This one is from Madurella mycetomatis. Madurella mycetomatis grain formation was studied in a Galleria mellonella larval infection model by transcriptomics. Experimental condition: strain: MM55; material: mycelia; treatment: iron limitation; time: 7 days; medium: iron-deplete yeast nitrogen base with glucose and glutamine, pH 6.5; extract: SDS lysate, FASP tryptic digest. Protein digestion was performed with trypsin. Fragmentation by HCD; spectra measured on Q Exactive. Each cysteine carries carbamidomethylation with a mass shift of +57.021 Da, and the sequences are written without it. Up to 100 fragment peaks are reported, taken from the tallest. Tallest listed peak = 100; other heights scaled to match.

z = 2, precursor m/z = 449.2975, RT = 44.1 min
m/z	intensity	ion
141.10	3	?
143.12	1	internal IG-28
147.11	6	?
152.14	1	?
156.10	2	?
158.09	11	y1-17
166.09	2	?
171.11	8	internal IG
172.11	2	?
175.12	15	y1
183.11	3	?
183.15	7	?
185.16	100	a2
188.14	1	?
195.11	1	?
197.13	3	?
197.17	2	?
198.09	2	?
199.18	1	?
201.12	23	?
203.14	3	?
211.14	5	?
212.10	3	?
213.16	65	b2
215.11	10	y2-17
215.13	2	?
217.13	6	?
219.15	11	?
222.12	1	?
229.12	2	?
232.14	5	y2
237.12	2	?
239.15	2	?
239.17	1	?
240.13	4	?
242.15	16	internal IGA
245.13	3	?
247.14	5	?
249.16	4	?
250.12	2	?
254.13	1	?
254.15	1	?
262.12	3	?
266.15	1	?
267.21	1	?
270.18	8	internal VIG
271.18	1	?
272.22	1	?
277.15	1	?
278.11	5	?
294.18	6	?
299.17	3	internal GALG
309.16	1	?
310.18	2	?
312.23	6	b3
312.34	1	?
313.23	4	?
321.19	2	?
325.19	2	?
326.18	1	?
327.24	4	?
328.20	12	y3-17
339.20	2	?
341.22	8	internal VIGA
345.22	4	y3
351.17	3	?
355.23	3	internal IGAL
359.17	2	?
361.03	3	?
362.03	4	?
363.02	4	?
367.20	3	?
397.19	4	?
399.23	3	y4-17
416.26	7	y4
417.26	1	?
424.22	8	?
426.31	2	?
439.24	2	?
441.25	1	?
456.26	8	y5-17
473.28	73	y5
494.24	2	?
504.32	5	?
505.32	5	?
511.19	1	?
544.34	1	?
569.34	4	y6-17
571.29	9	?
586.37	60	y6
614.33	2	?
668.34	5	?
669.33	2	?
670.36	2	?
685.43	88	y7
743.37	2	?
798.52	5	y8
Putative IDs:
#1 VIVIGALGR, 99%
Modifications: none; Error: -0.3 ppm; Share of listed intensity explained: 69%; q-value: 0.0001; Protein match: Saccharopine dehydrogenase [NAD(+), L-lysine-forming] (MMYC01_209256, A0A175VVA7); Protein positions: 186-194; Species: Madurella mycetomatis; Measured neutral mass: 896.580 Da
Likely also present: DLPFGGYK, charge 2, m/z 448.73; its peaks: 147.11 -> y1 | 229.12 -> b2 | 310.18 -> y2 | 367.20 -> y3 | 424.22 -> y4 | 571.29 -> y5 | 668.34 -> y6